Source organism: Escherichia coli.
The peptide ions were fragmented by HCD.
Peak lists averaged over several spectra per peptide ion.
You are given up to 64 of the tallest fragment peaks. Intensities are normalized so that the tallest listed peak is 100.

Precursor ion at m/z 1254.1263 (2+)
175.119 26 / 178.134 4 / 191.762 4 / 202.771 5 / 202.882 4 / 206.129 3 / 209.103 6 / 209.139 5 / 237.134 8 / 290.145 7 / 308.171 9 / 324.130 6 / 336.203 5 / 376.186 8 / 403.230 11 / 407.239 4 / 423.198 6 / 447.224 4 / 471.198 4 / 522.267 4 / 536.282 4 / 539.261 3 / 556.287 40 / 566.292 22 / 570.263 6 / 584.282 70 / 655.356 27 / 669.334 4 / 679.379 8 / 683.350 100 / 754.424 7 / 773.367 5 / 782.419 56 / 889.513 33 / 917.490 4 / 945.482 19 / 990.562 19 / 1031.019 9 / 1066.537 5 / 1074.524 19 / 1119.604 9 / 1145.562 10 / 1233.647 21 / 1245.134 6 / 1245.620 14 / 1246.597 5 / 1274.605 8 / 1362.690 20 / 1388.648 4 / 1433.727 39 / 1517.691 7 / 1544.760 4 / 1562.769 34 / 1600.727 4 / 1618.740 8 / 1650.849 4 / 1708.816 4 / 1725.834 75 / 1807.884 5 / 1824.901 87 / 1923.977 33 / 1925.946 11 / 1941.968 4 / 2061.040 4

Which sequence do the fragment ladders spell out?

Precursor record: m/z 1254.1263 | charge 2+ | neutral mass 2506.238 Da.

y fragments, read from the C-terminus, starting with one water and one proton (19.018):
y1 175.119: +156.101 = R
y2 290.145: +115.026 = D
y3 403.230: +113.085 = L/I
y4 566.292: +163.062 = Y
y5 679.379: +113.087 = L/I
y7 889.513: +210.134 = a gap, perhaps L/I + P
y8 990.562: +101.049 = T
y9 1119.604: +129.042 = E
y10 1233.647: +114.043 = N
y11 1362.690: +129.043 = E
y12 1433.727: +71.037 = A
y13 1562.769: +129.042 = E
y14 1725.834: +163.065 = Y
y15 1824.901: +99.067 = V
y16 1923.977: +99.076 = V
y17 2061.040: +137.063 = H
MH+ - last y ion: 446.21 = an unread stretch

b ladder from the N-terminus, baseline proton = 1.007:
b(n) 376.186: +375.179 = an unread stretch
b(n) 447.224: +71.038 = A
b(n) 584.282: +137.058 = H
b(n) 683.350: +99.068 = V
b(n) 782.419: +99.069 = V
b(n) 945.482: +163.063 = Y
b(n) 1074.524: +129.042 = E
b(n) 1145.562: +71.038 = A
b(n) 1274.605: +129.043 = E
b(n) 1388.648: +114.043 = N
b(n) 1517.691: +129.043 = E
b(n) 1618.740: +101.049 = T
b(n) 1941.968: +323.228 = an unread stretch

Sequence with mass gaps: (375.179 Da)AHVVYEAENET(210.134 Da)LYLDR. Read L as L or I.

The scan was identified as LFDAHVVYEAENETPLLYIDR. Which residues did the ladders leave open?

LFD accounts for the 375.179 gap (calc. 375.179).
PL accounts for the 210.134 gap (calc. 210.137).
Calculated mass 2506.238 Da; observed 2506.238 Da.

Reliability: confident
Peak assignments: b6 at 683.350, y15 at 1824.901, y14 at 1725.834, b5 at 584.282, b7 at 782.419, a5 at 556.287, y12 at 1433.727, y13 at 1562.769, y16 at 1923.977, y7 at 889.513, a6 at 655.356, y1 at 175.119, y4 at 566.292, y10 at 1233.647, y11 at 1362.690, y8 at 990.562, b8 at 945.482, b9 at 1074.524, precursor-NH3 2+ at 1245.620, y3 at 403.230, b10 at 1145.562, y17 2+ at 1031.019, internal AHV at 308.171, y9 at 1119.604, b14 at 1618.740, b11 at 1274.605, internal HV at 237.134, b3 at 376.186, y5 at 679.379, a7 at 754.424, b13 at 1517.691, y2 at 290.145, internal DAHV at 423.198, internal AH at 209.103, internal DAH at 324.130, internal HV-CO at 209.139, a11 at 1246.597, y15-NH3 at 1807.884, internal HVV at 336.203, y18 2+ at 1066.537, y13-H2O at 1544.760, y17 at 2061.040, internal AHVV at 407.239, b12 at 1388.648, b17 at 1941.968, internal FDAH at 471.198, y14-NH3 at 1708.816, a8 at 917.490, b4 at 447.224, b14-H2O at 1600.727